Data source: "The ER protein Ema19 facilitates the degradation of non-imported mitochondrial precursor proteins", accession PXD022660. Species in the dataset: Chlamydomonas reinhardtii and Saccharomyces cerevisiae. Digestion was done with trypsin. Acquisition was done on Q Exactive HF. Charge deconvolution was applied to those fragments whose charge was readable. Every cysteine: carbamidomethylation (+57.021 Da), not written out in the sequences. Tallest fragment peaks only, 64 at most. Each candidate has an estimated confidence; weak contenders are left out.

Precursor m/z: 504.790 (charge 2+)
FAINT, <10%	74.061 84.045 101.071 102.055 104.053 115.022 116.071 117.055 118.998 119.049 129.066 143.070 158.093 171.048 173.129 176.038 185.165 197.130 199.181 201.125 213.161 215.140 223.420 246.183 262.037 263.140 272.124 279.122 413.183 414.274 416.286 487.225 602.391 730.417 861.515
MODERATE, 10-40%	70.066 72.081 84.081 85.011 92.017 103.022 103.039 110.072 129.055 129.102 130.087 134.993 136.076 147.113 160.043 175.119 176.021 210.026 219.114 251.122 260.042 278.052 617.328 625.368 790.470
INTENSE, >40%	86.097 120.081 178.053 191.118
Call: FASTSVGLVK
Confidence: 99%
Calculated monoisotopic mass: 1007.5651 Da
Bond coverage: 6 of 9
From protein: Protein transport protein TIP20 (TIP20, P33891)
Precursor neutral mass: 1007.565 Da
Order not fixed by the main ion series: S3-T4, S5-V6, G7-L8
Explained peaks:
| m/z | ion |
|---|---|
| 72.081 | Imm-V |
| 74.061 | Imm-T |
| 84.081 | Imm-K-NH3 |
| 86.097 | Imm-L/I |
| 120.081 | Imm-F |
| 129.102 | y1-H2O |
| 130.087 | y1-NH3 |
| 147.113 | y1 |
| 191.118 | a2 |
| 219.114 | b2 |
| 246.183 | y2 |
| 416.286 | y4 |
| 602.391 | y6 |
| 790.470 | y8 |
| 861.515 | y9 |